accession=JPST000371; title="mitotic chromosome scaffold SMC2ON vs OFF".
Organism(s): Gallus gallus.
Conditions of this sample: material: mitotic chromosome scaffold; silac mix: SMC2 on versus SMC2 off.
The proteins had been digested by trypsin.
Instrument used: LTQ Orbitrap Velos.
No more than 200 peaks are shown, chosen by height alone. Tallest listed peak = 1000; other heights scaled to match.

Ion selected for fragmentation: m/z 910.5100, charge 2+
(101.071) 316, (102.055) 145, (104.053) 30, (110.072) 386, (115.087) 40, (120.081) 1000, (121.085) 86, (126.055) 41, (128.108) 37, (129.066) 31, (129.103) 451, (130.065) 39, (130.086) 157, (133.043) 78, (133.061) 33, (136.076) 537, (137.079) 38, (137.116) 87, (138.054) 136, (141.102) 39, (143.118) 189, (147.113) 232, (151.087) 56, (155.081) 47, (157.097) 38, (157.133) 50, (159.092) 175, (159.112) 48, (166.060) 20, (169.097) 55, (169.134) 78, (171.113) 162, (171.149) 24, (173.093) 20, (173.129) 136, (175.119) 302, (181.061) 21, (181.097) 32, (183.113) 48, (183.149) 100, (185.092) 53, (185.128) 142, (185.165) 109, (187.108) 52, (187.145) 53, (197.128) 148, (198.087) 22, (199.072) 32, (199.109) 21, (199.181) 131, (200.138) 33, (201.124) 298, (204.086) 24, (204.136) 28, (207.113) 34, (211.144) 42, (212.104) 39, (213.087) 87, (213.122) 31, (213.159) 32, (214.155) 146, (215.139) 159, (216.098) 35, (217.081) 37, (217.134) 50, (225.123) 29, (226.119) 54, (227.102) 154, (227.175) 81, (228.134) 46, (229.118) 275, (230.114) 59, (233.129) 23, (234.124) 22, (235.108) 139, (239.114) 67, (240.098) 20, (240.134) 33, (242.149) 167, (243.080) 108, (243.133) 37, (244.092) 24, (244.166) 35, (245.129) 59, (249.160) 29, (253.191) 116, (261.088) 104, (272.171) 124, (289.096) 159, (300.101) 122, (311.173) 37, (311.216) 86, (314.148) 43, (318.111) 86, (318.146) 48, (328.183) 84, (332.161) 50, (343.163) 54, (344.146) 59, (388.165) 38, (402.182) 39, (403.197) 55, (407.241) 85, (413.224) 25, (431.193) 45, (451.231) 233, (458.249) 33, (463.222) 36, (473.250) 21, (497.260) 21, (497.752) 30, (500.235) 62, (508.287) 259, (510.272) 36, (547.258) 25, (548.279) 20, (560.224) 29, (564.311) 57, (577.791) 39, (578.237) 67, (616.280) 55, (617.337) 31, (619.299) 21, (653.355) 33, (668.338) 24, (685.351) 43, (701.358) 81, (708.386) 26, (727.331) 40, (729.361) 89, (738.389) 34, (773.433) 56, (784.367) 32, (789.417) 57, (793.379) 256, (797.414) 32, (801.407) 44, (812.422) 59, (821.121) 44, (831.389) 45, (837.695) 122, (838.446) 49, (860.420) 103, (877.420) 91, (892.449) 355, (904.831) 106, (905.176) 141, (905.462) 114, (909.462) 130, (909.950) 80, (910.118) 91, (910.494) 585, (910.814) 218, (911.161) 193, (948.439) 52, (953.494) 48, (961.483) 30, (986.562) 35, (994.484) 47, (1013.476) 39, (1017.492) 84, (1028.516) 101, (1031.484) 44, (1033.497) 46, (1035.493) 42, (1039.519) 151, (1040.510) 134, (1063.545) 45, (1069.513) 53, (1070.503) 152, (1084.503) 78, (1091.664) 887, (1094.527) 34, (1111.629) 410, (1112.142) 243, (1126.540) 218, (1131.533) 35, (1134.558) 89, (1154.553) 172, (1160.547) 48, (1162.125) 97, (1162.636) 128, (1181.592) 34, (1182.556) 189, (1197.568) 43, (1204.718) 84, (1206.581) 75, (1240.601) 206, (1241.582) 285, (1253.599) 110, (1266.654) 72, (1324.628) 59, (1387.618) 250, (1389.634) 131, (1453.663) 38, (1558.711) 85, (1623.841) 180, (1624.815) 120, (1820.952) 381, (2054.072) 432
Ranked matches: unassigned